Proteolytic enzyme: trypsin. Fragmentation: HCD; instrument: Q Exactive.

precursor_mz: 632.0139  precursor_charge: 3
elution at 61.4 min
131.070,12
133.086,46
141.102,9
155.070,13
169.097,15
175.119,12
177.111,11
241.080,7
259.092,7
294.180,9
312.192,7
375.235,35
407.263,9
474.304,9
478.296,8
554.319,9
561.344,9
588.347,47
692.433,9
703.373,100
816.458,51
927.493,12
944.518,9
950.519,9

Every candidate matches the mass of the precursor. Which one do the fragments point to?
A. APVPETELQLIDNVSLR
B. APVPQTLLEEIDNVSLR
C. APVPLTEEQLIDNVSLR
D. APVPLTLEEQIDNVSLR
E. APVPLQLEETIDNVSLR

Best fit: D

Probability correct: 0.99
Annotation: a2 (141.102); b2 (169.097); y1 (175.119); internal EE-H2O (241.080); internal EE (259.092); internal PVP (294.180); internal PLT (312.192); y3 (375.235); internal PVPL (407.263); y4 (474.304); internal PLTLE (554.319); b6-H2O (561.344); y5 (588.347); b7 (692.433); y6 (703.373); y7 (816.458); y8-NH3 (927.493); y8 (944.518); b9 (950.519)